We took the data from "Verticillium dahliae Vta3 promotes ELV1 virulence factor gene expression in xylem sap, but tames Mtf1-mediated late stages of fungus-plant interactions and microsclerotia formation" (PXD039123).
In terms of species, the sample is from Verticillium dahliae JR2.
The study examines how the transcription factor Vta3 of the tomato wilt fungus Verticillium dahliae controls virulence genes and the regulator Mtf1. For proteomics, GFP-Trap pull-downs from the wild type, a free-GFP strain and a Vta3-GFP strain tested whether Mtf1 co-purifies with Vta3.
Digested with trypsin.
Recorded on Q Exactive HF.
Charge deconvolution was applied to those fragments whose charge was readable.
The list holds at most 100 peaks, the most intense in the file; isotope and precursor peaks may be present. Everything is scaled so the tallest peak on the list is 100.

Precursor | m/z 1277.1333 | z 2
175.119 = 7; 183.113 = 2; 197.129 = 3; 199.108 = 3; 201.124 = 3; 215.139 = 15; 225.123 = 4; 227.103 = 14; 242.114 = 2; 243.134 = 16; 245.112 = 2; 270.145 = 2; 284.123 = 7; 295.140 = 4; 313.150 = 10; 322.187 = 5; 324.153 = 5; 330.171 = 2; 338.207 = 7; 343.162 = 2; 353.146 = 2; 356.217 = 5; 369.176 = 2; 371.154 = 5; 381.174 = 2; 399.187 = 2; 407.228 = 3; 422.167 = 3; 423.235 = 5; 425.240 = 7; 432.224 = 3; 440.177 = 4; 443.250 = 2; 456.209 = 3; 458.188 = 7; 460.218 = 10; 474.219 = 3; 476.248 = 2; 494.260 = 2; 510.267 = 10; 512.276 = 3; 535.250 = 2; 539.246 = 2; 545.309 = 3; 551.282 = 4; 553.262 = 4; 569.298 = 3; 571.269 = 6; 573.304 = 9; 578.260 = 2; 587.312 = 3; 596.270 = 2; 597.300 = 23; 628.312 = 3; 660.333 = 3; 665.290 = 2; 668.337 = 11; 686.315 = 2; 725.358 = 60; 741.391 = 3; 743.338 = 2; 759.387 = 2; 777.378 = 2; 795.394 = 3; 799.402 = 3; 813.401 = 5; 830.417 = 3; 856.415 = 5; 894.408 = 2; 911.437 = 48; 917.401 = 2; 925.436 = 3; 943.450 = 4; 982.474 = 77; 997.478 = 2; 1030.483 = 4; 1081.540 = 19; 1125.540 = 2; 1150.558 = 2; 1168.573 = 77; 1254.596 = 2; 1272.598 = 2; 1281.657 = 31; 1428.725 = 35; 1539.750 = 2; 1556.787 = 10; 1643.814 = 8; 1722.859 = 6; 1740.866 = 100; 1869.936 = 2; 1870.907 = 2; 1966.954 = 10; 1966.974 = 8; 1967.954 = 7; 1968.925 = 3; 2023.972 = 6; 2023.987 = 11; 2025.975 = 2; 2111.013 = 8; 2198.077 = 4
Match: EILSSGPEPSQFISVAWGASSTFR
P(correct): 0.99
Modifications: none
Monoisotopic mass: 2552.2547 Da
Backbone bonds with an ion: 21 of 23
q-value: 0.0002
From protein: Catalase-peroxidase (katG, A0A2J8CR15)
Protein positions: 472-495
Organism: Verticillium dahliae
Interpreted peaks:
  175.119 y1
  322.187 y2
  423.235 y3
  510.267 y4
  597.300 y5
  668.337 y6
  725.358 y7
  911.437 y8
  982.474 y9
  1081.540 y10
  1168.573 y11
  1281.657 y12
  1428.725 y13
  1556.787 y14
  1643.814 y15
  1740.866 y16
  1966.974 y18
  2023.987 y19
  2111.013 y20
  243.134 b2
  356.217 b3
  443.250 b4
  813.401 b8
  997.478 b10
  1125.540 b11
  1272.598 b12
  894.408 y8-NH3
  1150.558 y11-H2O
  1539.750 y14-NH3
  1722.859 y16-H2O
  225.123 b2-H2O
  338.207 b3-H2O
  425.240 b4-H2O
  512.276 b5-H2O
  569.298 b6-H2O
  795.394 b8-H2O
  1254.596 b12-H2O
  2025.975 b20-H2O
  215.139 a2
  183.113 int LS-H2O
  199.108 int PE-CO
  201.124 int LS
  227.103 int PE
  242.114 int SGP
  284.123 int GPE
  295.140 int PSQ-H2O
  313.150 int PSQ
  324.153 int PEP
  371.154 int SGPE
  381.174 int GPEP
  460.218 int PSQF
  476.248 int SQFI
  539.246 int PEPSQ
  573.304 int PSQFI
  660.333 int PSQFIS
  686.315 int PEPSQF